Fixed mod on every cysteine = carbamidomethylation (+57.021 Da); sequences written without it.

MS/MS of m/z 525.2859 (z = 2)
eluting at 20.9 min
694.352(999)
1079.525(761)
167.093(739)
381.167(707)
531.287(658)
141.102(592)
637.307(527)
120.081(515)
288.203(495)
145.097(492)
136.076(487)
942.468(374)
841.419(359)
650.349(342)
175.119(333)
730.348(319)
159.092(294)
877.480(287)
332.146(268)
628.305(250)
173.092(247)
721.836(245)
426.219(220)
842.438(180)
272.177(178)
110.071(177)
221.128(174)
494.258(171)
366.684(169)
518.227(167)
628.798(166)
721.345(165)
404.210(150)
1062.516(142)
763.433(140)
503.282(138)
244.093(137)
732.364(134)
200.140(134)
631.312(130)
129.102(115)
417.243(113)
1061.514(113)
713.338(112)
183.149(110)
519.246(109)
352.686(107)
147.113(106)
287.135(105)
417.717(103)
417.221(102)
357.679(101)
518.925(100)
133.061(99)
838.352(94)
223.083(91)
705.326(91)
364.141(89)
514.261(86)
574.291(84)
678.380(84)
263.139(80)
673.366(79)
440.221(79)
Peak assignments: 147.113 is y(1) +K; 404.210 is y(3) +QE; 503.282 is y(4) +V; 650.349 is y(5) +F; 763.433 is y(6) +L; 877.480 is y(7) +N; 173.092 is b(2) +TA; 287.135 is b(3) +N; 129.102 is y(1)-H2O; 145.097 is a(2); 120.081 is immonium F
First choice: TANLFVQEK
Match confidence: 0.99
Elemental formula: C47H76N12O15 | Theoretical neutral mass: 1048.5553 Da | Error: +1.8 ppm | Explained intensity: 17% | Backbone bonds with an ion: 6 of 8 | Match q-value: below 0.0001 | Order taken from the database: T1-A2, Q7-E8

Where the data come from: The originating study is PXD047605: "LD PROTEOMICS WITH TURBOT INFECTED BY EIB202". Source species: Scophthalmus maximus. Sample conditions: material: liver lipid droplets; time: 48 hours post-injection; treatment: PBS injection (control). Cleavage enzyme: trypsin. The instrument was Q Exactive HF, and the fragmentation method was HCD.